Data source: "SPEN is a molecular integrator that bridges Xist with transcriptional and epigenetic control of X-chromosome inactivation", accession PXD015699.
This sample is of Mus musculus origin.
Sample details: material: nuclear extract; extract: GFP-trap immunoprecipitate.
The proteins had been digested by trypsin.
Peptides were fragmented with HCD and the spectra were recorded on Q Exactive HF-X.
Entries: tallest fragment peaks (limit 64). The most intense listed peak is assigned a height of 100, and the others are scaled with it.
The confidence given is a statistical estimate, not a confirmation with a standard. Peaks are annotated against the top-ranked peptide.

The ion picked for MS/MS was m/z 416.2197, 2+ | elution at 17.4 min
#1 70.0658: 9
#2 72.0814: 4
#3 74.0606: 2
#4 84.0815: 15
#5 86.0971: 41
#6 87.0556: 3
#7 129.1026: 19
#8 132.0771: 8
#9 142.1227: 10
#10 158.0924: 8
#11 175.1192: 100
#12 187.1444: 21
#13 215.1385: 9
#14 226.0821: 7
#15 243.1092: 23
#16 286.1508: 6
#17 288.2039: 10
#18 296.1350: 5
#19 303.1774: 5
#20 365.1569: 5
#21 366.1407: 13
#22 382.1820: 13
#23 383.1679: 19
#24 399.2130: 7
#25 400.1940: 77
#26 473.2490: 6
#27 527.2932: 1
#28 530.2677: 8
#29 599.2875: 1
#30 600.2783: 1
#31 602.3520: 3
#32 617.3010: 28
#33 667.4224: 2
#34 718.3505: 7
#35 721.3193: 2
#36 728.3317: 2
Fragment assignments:
70.07  immonium P
74.06  immonium T
86.10  immonium L/I
87.06  immonium N
158.09  y1-NH3
175.12  y1
187.14  a2
215.14  b2
473.25  y4
530.27  y5
599.29  y6-H2O
600.28  y6-NH3
617.30  y6
718.35  y7
Top hit: LTSGPNSR
Probability correct: 99%
Alternative assignments: none in contention
Elemental formula: C33H58N12O13
Theoretical neutral mass: 830.4246 Da
Error: +0.3 ppm
Matched intensity: 49%
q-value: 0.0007
Neutral mass: 830.425 Da